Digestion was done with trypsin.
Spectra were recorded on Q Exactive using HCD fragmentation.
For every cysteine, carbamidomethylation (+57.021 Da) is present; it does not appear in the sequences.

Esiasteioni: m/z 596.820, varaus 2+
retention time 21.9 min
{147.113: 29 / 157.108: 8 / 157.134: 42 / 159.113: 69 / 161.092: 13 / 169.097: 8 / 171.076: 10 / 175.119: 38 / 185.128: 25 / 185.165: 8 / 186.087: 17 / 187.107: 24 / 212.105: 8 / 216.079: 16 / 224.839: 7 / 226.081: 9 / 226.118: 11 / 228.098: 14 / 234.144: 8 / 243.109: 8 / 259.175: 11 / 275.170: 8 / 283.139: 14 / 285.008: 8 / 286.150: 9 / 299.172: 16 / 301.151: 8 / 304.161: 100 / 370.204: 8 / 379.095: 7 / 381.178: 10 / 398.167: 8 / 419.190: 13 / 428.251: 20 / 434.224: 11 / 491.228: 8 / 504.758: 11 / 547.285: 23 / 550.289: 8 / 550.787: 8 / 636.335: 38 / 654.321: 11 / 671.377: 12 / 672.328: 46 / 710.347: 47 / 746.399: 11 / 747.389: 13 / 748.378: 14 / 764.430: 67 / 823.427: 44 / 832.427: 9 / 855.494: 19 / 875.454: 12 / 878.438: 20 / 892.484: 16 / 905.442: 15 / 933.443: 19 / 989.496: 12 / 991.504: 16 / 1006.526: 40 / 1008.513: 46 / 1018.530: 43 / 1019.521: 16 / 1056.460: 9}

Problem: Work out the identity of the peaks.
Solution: 175.119: y1; 304.161: y2; 419.190: y3; 547.285: y4; 710.347: y5; 823.427: y6; 1008.513: y8; 504.758: y8++; 185.128: b2; 370.204: b4; 1018.530: b9; 157.108: y1-H2O; 286.150: y2-H2O; 157.134: a2; 299.172: int LGQ

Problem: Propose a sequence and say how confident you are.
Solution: ALGQLYKDER, almost certain, 99%

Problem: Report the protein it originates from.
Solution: COP9 signalosome complex subunit 4 (MMYC01_206297, A0A175VXP5), residues 251 to 260.